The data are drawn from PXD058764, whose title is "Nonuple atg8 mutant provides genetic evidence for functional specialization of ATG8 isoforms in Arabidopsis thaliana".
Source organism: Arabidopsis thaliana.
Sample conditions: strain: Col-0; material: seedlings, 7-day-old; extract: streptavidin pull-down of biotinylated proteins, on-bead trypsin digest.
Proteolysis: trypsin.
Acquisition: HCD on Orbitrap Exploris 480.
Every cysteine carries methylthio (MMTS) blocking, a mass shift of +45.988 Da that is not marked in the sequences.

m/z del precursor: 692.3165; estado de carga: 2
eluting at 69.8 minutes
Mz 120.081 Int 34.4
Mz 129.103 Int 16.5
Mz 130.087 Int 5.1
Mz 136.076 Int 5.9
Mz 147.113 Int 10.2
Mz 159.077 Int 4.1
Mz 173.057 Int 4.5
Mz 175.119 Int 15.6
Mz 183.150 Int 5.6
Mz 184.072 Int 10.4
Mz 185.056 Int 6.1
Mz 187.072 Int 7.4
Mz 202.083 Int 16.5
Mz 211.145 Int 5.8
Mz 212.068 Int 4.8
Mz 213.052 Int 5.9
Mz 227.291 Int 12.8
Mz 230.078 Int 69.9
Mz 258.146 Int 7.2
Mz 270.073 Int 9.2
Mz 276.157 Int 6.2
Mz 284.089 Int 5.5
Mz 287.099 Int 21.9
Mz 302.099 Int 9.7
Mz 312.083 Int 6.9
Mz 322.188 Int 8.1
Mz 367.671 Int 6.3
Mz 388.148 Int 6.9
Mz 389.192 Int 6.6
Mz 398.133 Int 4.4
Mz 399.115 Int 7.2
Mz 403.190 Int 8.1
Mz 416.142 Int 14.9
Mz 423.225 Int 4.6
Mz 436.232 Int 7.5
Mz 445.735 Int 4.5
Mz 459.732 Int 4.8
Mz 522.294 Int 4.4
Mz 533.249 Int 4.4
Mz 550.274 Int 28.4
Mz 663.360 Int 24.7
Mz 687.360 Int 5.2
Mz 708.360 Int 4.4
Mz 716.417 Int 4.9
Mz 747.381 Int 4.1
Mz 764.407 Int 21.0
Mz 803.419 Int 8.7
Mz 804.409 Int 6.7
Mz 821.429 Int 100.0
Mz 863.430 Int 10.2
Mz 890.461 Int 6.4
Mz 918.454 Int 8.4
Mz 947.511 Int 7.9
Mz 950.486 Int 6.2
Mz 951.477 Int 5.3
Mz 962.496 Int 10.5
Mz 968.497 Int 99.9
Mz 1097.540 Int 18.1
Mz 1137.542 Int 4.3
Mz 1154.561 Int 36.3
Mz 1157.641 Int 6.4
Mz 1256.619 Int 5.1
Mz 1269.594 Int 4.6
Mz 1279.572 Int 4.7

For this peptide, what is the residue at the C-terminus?
Arginine, i.e. R.

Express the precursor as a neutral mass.
With 1.00728 as the proton mass, (m/z − 1.00728) × 2 = 1382.618 Da.

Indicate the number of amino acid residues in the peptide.
The peptide has 12 residues.

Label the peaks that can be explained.
y1 at 175.119, y2 at 322.188, y3 at 436.232, y4 at 550.274, y5 at 663.360, y6 at 764.407, y7 at 821.429, y8 at 968.497, y9 at 1097.540, y10 at 1154.561, y11 at 1269.594, b2 at 230.078, b3 at 287.099, b4 at 416.142, y4-NH3 at 533.249, y6-NH3 at 747.381, y7-H2O at 803.419, y7-NH3 at 804.409, y8-H2O at 950.486, y8-NH3 at 951.477, y10-NH3 at 1137.542, b2-H2O at 212.068, b2-NH3 at 213.052, b3-NH3 at 270.073, b4-H2O at 398.133, b4-NH3 at 399.115, a2 at 202.083, a4 at 388.148, int(GT) at 159.077, int(DG) at 173.057, int(GE) at 187.072, int(DGE-H2O) at 284.089, int(DGE) at 302.099, imm F at 120.081

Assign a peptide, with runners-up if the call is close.
NDGEFGTINNFR (confidence 0.99)

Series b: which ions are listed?
b2, b3 and b4.

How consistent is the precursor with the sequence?
Theoretical m/z = 692.3180, thus error = -2.2 ppm.

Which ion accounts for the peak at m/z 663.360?
The m/z 663.360 peak is y5, meaning the last 5 residues (INNFR), charge 1+.

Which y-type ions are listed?
y1, y2, y3, y4, y5, y6, y7, y8, y9, y10 and y11.